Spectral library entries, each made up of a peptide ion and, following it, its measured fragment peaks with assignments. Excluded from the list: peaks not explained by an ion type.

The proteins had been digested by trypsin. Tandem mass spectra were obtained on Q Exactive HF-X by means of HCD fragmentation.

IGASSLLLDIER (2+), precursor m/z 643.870
171.113 = 999 b_2
175.118 = 778 y_1
242.150 = 332 b_3
417.246 = 338 y_3
532.272 = 281 y_4
758.437 = 955 y_6
871.520 = 409 y_7
958.550 = 374 y_8
1045.579 = 461 y_9
1173.636 = 562 y_11
Estimated probability: 99%

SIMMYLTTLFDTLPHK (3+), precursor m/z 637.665
136.076 = 145 imm Y
147.113 = 34 y_1
173.128 = 999 a_2
187.144 = 34 int(LT-28)
201.123 = 293 b_2
215.139 = 34 int(LT)
235.093 = 127 int(MM-28)
235.119 = 164 int(PH)
249.159 = 107 int(YL-28)
263.087 = 199 int(MM)
266.161 = 33 y_2-18
267.116 = 115 int(MY-28)
277.152 = 57 int(YL)
284.171 = 63 y_2
295.111 = 95 int(MY)
332.164 = 77 b_3
363.213 = 81 y_3-18
381.224 = 519 y_3
408.196 = 40 int(MYL)
426.150 = 148 int(MMY)
494.306 = 43 y_4
595.355 = 87 y_5
710.384 = 131 y_6
857.450 = 234 y_7
970.533 = 115 y_8
1071.584 = 125 y_9
1172.633 = 208 y_10
1285.725 = 57 y_11
Estimated probability: 99%

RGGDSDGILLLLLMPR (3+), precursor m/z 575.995
175.119 = 387 y_1
199.180 = 353 int(IL-28)
227.175 = 298 int(IL)
255.145 = 352 y_2-17
272.172 = 351 y_2
403.212 = 469 y_3
436.219 = 125 b_9(2+)
516.296 = 808 y_4
588.237 = 171 b_6
629.379 = 972 y_5
645.259 = 594 b_7
730.343 = 236 a_8
742.466 = 820 y_6
758.342 = 892 b_8
855.545 = 343 y_7
871.427 = 999 b_9
968.632 = 190 y_8
984.503 = 407 b_10
1097.594 = 141 b_11
Estimated probability: 99%